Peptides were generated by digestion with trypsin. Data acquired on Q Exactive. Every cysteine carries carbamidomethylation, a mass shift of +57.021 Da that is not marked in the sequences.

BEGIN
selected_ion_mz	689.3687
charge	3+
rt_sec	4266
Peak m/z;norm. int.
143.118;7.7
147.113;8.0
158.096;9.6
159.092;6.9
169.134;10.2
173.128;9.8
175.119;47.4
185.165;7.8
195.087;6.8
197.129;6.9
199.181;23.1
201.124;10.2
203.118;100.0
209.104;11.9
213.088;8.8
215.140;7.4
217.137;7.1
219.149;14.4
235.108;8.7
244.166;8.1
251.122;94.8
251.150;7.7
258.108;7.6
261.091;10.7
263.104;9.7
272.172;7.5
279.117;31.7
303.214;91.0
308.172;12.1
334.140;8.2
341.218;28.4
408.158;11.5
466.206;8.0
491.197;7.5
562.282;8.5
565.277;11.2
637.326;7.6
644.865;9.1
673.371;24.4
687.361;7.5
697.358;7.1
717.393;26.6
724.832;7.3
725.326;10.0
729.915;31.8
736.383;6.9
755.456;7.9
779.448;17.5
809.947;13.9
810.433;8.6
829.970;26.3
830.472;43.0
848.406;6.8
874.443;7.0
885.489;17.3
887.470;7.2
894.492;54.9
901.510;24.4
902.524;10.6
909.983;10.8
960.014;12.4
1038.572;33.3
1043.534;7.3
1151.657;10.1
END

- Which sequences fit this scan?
  FMETVLGHLHALGIEDKR, 0.99

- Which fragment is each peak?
  173.13 -> internal TV-CO | 175.12 -> y1 | 195.09 -> internal GH | 201.12 -> internal TV | 209.10 -> internal HA | 251.12 -> a2 | 251.15 -> internal HL | 261.09 -> internal ME | 279.12 -> b2 | 303.21 -> y2 | 308.17 -> internal LGH | 408.16 -> b3 | 491.20 -> b4-H2O | 644.87 -> y11^2+ | 673.37 -> y12^2+ | 717.39 -> y6 | 729.92 -> y13^2+ | 779.45 -> y14^2+ | 829.97 -> y15^2+ | 830.47 -> y7 | 885.49 -> y16-H2O^2+ | 894.49 -> y16^2+ | 901.51 -> y8 | 960.01 -> y17^2+ | 1038.57 -> y9 | 1151.66 -> y10

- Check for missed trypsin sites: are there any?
  No cut occurred after K17, so the count is 1.

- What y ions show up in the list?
  y1, y2, y6, y7, y8, y9, y10, y11, y12, y13, y14, y15, y16 and y17.

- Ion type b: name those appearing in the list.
  b2 and b3.